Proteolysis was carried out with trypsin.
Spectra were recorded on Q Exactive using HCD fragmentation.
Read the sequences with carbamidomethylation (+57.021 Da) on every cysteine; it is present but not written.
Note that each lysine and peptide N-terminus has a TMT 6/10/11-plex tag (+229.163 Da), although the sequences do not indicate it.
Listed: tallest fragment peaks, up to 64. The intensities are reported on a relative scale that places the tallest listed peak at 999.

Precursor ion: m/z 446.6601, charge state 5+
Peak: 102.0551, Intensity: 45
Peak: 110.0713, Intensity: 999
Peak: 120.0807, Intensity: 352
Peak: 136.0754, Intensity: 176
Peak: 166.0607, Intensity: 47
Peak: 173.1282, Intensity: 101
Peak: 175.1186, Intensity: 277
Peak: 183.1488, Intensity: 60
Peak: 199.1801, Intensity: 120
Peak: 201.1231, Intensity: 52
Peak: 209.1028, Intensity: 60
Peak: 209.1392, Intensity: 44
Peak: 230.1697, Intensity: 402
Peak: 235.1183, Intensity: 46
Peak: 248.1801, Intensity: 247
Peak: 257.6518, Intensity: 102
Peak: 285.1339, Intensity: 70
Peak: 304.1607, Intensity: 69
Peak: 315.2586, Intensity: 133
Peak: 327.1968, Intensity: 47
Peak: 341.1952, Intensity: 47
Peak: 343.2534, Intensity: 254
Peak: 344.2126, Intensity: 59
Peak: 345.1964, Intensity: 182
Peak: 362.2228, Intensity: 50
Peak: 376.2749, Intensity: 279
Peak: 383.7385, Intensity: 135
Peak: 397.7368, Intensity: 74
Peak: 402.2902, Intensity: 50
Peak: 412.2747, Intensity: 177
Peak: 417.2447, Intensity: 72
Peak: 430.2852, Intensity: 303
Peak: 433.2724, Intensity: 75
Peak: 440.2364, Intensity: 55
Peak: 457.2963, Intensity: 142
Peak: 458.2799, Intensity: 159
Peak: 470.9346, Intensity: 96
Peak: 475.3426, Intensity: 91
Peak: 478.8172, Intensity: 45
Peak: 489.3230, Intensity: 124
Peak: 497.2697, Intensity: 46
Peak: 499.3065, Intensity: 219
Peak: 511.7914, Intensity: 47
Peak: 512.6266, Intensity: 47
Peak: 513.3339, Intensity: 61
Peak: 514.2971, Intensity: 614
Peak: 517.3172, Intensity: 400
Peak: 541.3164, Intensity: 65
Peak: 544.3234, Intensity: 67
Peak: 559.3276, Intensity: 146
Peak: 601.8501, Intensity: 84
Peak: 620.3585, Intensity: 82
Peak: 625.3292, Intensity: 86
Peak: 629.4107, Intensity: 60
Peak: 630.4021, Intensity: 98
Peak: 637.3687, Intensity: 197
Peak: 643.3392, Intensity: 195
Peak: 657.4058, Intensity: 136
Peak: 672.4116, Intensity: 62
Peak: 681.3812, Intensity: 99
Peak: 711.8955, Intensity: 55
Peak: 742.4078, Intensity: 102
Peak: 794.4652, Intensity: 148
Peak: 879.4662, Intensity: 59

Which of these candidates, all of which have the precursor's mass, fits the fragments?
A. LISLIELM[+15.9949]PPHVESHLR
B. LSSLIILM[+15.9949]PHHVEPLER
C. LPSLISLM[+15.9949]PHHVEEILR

Choice B, LSSLIILM[+15.9949]PHHVEPLER. Ion matches (b and y): 2 for A, 13 for B and 2 for C.

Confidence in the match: 90%
Assignments:
- 110.0713: imm(H)
- 514.2971: y4
- 230.1697: tag ion
- 517.3172: b3
- 430.2852: b2
- 175.1186: y1
- 343.2534: b1
- 499.3065: b3-H2O
- 643.3392: y5
- 412.2747: b2-H2O
- 315.2586: a1
- 489.3230: a3
- 742.4078: y6
- 257.6518: y4++
- 173.1282: int SL-CO
- 630.4021: b4
- 625.3292: y5-H2O
- 417.2447: y3
- 304.1607: y2
- 879.4662: y7
- 440.2364: y7++
- 201.1231: int SL
- 402.2902: a2
- 497.2697: y4-NH3
- 235.1183: int PH
- 102.0551: imm(E)